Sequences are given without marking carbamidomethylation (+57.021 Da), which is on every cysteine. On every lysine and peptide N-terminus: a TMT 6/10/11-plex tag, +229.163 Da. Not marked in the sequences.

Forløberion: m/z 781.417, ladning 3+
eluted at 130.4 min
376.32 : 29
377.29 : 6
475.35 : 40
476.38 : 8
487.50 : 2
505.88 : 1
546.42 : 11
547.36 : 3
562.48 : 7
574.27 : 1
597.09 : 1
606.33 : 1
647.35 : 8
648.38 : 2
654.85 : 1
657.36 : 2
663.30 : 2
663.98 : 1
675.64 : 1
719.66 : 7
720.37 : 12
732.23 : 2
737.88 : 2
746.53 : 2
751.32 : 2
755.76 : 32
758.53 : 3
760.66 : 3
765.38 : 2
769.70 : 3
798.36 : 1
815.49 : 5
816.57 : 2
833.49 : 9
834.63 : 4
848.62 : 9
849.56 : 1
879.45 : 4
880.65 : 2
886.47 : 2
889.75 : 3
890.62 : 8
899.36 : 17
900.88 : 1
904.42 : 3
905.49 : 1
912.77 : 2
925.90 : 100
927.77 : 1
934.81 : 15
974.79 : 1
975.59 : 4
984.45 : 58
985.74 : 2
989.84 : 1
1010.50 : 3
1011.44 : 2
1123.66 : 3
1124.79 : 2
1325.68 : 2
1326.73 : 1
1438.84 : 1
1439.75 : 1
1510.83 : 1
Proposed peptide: GEASTGFMLSDLAGETAVK
Assignment confidence: confident, 99%
Calculated monoisotopic mass: 2341.2241 Da
Explained intensity: 80%
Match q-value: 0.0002
Protein: HECT E3 ubiquitin ligase (PAPYR_1323, A0ABQ8UTH5)
Stretches of unproven order: G1-F7, S10-D11, G14-E15
Annotation: 376.32 [y1] | 377.29 [y1 isotope] | 475.35 [y2] | 476.38 [y2 isotope] | 546.42 [y3] | 547.36 [y3 isotope] | 562.48 [b9 2+] | 663.30 [b11 2+] | 755.76 [b13 2+] | 758.53 [y5-H2O] | 815.49 [y6-H2O] | 816.57 [y6-H2O isotope] | 833.49 [y6] | 848.62 [b15 2+] | 879.45 [b7] | 880.65 [b7 isotope] | 899.36 [b16 2+] | 904.42 [y7] | 905.49 [y7 isotope] | 925.90 [b17-H2O 2+] | 934.81 [b17 2+] | 984.45 [b18 2+] | 1010.50 [b8] | 1011.44 [b8 isotope] | 1123.66 [b9] | 1124.79 [b9 isotope] | 1325.68 [b11] | 1326.73 [b11 isotope]

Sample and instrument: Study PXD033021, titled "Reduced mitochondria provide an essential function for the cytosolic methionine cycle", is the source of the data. Sample organism: Paratrimastix pyriformis. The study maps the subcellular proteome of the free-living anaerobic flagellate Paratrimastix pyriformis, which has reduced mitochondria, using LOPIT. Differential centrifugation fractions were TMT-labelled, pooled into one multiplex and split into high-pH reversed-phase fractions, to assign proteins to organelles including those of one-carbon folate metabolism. Sample details: material: cells; tmt channels: differential centrifugation subcellular fractions (LOPIT). Proteolytic enzyme: trypsin. Fragment spectra were generated by CID and measured on Orbitrap Fusion. Fragment masses are of low resolution, good to about 0.5 m/z.